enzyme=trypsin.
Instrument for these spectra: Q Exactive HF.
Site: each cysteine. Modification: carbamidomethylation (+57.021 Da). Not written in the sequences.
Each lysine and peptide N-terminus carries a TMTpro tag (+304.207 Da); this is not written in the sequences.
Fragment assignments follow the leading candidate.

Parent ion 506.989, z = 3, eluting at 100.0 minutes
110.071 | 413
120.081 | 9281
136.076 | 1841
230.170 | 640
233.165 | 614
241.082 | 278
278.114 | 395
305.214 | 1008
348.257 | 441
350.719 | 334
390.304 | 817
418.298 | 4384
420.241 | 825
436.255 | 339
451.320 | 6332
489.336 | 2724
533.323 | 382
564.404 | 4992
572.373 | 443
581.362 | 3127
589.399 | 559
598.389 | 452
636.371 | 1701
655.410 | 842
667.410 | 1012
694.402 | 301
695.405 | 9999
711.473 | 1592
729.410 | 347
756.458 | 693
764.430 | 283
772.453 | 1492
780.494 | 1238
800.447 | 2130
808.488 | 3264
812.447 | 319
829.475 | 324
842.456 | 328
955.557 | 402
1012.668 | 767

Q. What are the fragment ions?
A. y1 +K at 451.320 | y2 +L at 564.404 | y3 +F at 711.473 | b1 +L at 418.298 | b2 +Y at 581.362 | b3 +N at 695.405 | b4 +L at 808.488 | b5 +F at 955.557 | a1 at 390.304 | a3 at 667.410 | a4 at 780.494 | internal YN at 278.114 | Imm-F at 120.081 | Imm-Y at 136.076 | cleaved tag at 305.214

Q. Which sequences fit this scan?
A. LYNLFLK
Est. probability: 99%